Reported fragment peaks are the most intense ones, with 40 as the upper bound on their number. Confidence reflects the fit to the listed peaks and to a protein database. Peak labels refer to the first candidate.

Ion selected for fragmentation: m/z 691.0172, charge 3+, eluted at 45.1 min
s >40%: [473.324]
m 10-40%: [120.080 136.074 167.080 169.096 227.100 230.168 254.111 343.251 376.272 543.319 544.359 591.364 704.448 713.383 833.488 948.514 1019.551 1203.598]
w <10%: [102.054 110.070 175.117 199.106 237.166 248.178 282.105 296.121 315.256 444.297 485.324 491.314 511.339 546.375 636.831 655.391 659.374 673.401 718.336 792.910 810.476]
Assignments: imm. E = 102.054, imm. F = 120.080, internal AP = 169.096, internal PE-CO = 199.106, internal PE = 227.100, intact tag = 230.168, y2 2+ = 237.166, a1 = 315.256, b1 = 343.251, y1 = 376.272, b2 = 444.297, y2 = 473.324, y3 = 544.359, b3 = 591.364, y4-H2O = 655.391, y4 = 673.401, b4 = 704.448, b5 = 833.488, b6 = 948.514, b7 = 1019.551, b9-H3PO4 = 1203.598
Top candidate: (+229.16)-ITFIEDADS(+79.97)PEAPK(+229.16)
Confidence: 0.99
Chemical formula: C84[13C]8H146N17[15N]2O32P
Calculated mass: 2070.0328 Da
Error: -1.5 ppm
Matched intensity: 70%
From protein: AT hook-containing transcription factor 1 (ahctf1, A0A8N7T6T7)
Protein positions: 1220-1233
Taxon: Danio rerio
Residues the ladder does not order: D8-P10

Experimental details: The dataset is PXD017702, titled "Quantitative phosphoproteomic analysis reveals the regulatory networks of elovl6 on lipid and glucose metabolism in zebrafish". Sample origin: Danio rerio. The study asks how loss of the fatty acid elongase elovl6 rewires lipid and glucose metabolism in zebrafish liver. Livers of wild-type and elovl6 knockout fish (three fish pooled per sample, three samples per genotype) were analysed by transcriptomics, TMT proteomics and TMT phosphoproteomics. These runs are high-pH fractions of one TMT-labelled, phosphopeptide-enriched pool holding both genotypes. Sample details: material: liver; extract: IMAC phosphopeptide enrichment; tmt mix: wild type and elovl6 knockout livers. Protein digestion was performed with trypsin. Note that the data were acquired on Q Exactive Plus with HCD fragmentation.